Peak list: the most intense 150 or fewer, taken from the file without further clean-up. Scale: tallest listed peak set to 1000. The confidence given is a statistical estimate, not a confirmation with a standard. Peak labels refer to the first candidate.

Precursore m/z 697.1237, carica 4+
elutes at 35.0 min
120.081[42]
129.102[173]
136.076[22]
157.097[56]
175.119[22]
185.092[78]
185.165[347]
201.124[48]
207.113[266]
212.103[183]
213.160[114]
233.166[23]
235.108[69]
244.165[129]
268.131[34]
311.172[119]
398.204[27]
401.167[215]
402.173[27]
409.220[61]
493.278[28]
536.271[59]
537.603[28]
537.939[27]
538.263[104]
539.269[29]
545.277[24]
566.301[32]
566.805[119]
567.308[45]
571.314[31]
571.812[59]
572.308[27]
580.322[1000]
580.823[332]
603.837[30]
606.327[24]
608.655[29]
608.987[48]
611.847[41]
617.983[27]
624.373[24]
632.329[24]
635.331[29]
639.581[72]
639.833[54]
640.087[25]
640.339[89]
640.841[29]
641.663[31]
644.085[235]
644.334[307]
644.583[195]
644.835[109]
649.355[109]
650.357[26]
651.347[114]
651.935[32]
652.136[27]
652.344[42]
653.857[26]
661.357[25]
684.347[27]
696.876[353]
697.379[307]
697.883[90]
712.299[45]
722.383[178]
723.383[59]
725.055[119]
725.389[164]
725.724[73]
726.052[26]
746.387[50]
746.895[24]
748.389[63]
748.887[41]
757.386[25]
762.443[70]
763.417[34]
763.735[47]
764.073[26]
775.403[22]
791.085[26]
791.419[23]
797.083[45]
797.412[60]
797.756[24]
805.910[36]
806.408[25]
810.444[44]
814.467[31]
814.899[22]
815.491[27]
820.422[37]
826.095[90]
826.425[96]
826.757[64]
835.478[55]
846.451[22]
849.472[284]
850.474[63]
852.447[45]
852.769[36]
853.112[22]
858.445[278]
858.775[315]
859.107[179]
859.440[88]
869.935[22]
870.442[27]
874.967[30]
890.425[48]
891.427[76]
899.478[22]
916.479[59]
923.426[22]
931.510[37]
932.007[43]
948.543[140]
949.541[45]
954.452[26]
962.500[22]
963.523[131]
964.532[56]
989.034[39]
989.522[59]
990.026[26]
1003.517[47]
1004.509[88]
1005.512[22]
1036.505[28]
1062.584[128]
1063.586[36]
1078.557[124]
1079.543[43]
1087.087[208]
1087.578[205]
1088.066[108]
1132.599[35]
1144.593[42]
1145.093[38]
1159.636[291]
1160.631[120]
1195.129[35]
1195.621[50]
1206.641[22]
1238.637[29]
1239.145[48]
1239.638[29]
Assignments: 175.119 y1 +R, 409.220 y3 +FS, 538.263 y4 +E, 651.347 y5 +L, 722.383 y6 +A, 835.478 y7 +I, 963.523 y9 +GA, 1078.557 y10 +N[Deamidated], 1206.641 y11 +K, 603.837 y11++, 746.387 y14++ +VAD, 810.444 y15++ +K, 874.967 y16++ +E, 931.510 y17++ +L, 989.034 y18++ +D, 1087.087 y20++ +PV, 725.055 y20+++, 1144.593 y21++ +D, 1195.129 y22++ +T, 797.083 y22+++, 1238.637 y23++ +S, 826.095 y23+++, 858.445 y24+++ +P, 644.085 y24++++, 213.160 b2 +VI, 185.165 a2, 401.167 int. PSTD, 120.081 immonium F, 402.173 int. PSTD iso1, 539.269 y4 iso1, 644.334 y24++++ iso1, 644.583 y24++++ iso2, 644.835 y24++++ iso3, 652.344 y5 iso1, 723.383 y6 iso1, 725.389 y20+++ iso1, 725.724 y20+++ iso2, 726.052 y20+++ iso3, 746.895 y14++ iso1, 797.412 y22+++ iso1, 826.425 y23+++ iso1, 826.757 y23+++ iso2, 858.775 y24+++ iso1, 859.107 y24+++ iso2, 859.440 y24+++ iso3, 932.007 y17++ iso1, 964.532 y9 iso1, 1145.093 y21++ iso1, 1195.621 y22++ iso1, 1239.145 y23++ iso1, 1239.638 y23++ iso2
Likeliest peptide: VIPSTDPVDLEKVADKN[Deamidated]GAIALEFSR (0.99)
Precursor mass error: +4.0 ppm | Intensity explained: 40% | Bond coverage: 19 of 25 | Protein match: PKD/Chitinase domain-containing protein (Celly_2489, F0RI25) | Order taken from the database: V1-I2, P7-V8, V13-D15, G18-A19, F24-S25

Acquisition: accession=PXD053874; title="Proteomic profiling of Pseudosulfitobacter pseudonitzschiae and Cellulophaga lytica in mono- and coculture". Organisms in this study: Cellulophaga lytica and Pseudosulfitobacter pseudonitzschiae. The proteins had been digested by trypsin. Which instrument and fragmentation? Orbitrap Exploris 480 and HCD.